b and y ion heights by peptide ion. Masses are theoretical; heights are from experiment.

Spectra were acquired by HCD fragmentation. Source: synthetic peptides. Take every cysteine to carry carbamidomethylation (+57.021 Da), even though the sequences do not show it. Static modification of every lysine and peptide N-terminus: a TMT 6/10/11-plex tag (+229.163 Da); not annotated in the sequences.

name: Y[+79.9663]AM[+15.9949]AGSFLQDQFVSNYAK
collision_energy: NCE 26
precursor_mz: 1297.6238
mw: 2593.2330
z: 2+
mzs: [811.451, 1185.646, 376.276, 1409.601, 447.313, 910.520, 610.376, 473.200, 1300.673, 1428.732, 1294.574, 1166.516, 724.419, 762.310, 1057.588, 1783.796, 1541.816, 819.331, 1053.431, 544.237, 691.272]
intensities: [100, 90, 88, 65, 63, 42, 41, 40, 35, 31, 30, 26, 25, 25, 24, 22, 21, 20, 18, 16, 11]
ion: ["y5", "y8", "y1", "b10", "y2", "y6", "y3", "b1", "y9", "y10", "b9", "b8", "y4", "b4", "y7", "b13", "y11", "b5", "b7", "b2", "b3"]

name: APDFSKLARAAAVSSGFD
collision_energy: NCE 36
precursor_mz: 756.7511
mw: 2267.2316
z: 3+
mzs: [994.570, 301.207, 513.287, 878.483, 281.113, 984.523, 829.493, 793.975, 922.543, 966.059, 552.826, 609.368, 644.887, 722.937, 134.045, 425.167, 758.456]
intensities: [100, 88, 81, 69, 56, 50, 44, 25, 25, 25, 12, 12, 12, 12, 6, 6, 6]
ion: ["b16^2", "b1", "b3", "y15^2", "y2", "y17^2", "b12^2", "b11^2", "b14^2", "b15^2", "b6^2", "b7^2", "b8^2", "b9^2", "y1", "y4", "b10^2"]

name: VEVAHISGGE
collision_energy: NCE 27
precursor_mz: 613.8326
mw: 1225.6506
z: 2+
mzs: [383.226, 483.285, 439.768, 765.446, 540.306, 628.387, 511.795, 349.135, 462.219, 878.530, 557.350, 205.082, 262.103, 599.278, 148.060, 458.281, 769.384]
intensities: [100, 45, 41, 29, 28, 28, 20, 10, 10, 8, 6, 4, 4, 4, 2, 2, 2]
ion: ["b5^2", "b7^2", "b6^2", "b5", "b9^2", "b4", "b8^2", "y4", "y5", "b6", "b3", "y2", "y3", "y6", "y1", "b2", "y8"]

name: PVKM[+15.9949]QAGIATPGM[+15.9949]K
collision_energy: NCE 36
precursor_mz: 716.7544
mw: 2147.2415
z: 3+
mzs: [677.385, 685.915, 650.397, 593.855, 736.439, 339.196, 376.276, 565.344, 849.470, 529.825, 778.433, 392.278, 426.291, 580.333, 1019.576, 465.796, 389.720, 783.549, 1090.613, 1370.823, 1471.871, 962.554, 1186.702, 1299.786]
intensities: [100, 64, 61, 57, 57, 43, 36, 29, 29, 25, 25, 21, 18, 14, 14, 11, 7, 7, 7, 7, 7, 4, 4, 4]
ion: ["y4", "b9^2", "b8^2", "b7^2", "b10^2", "y4^2", "y1", "b6^2", "y6", "b5^2", "y5", "b3^2", "b2", "y3", "y8", "b4^2", "y5^2", "b3", "y9", "b9", "b10", "y7", "b7", "b8"]